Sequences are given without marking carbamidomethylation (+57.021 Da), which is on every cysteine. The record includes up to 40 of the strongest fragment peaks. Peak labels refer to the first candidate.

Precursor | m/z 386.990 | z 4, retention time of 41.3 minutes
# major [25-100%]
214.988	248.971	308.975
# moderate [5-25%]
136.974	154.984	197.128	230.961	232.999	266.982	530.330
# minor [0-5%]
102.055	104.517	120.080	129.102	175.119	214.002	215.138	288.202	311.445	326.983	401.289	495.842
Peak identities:
175.119  y1 +R
288.202  y2 +L
401.289  y3 +I
215.138  b2 +TI
197.128  b2-H2O
102.055  imm. E
120.080  imm. F
Call: TIAFLLKELDILR - 0.90
PTMs: none
Molecular formula: C73H125N17O19
Explained intensity: 7%
Bond coverage: 4 of 12
Protein match: Mirror-image polydactyly gene 1 protein (MIPOL1, Q8TD10)
Species: Homo sapiens

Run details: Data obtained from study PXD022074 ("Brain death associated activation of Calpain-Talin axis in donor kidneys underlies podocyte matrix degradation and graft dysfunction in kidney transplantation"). The origin of the sample is Homo sapiens. Digestion protease: trypsin. What were the spectra measured on? Q Exactive HF.